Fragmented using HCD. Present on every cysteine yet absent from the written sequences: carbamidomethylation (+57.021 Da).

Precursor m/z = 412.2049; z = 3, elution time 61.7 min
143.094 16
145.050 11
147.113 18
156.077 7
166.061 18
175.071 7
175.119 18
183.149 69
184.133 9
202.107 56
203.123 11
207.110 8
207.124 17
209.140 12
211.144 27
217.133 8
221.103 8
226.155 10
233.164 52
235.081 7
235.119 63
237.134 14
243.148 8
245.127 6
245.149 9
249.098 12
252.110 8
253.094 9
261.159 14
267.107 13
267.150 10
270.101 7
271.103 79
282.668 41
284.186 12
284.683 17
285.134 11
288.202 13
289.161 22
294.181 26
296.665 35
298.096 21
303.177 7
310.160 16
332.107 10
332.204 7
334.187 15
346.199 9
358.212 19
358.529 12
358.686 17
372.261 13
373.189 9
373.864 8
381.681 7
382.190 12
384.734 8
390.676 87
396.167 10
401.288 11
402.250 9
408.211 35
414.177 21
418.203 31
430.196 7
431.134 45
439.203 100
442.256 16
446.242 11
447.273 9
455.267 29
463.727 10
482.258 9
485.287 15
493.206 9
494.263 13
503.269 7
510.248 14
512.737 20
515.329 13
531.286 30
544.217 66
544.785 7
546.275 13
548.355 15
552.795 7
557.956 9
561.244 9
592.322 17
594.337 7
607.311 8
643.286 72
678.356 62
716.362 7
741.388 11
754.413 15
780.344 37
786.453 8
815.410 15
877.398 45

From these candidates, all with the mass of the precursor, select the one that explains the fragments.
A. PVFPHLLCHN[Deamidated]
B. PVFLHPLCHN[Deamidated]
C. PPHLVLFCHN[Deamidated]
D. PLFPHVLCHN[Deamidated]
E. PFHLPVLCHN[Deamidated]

(D)

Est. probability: 0.99
Explained peaks: 271.103 [y(2)] | 431.134 [y(3)] | 544.217 [y(4)] | 643.286 [y(5)] | 780.344 [y(6)] | 390.676 [y(6)++] | 877.398 [y(7)] | 439.203 [y(7)++] | 512.737 [y(8)++] | 211.144 [b(2)] | 358.212 [b(3)] | 455.267 [b(4)] | 592.322 [b(5)] | 296.665 [b(5)++] | 346.199 [b(6)++] | 253.094 [y(2)-H2O] | 183.149 [a(2)] | 334.187 [int(PHV)] | 373.189 [int(VLC)] | 447.273 [int(PHVL)] | 510.248 [int(HVLC)]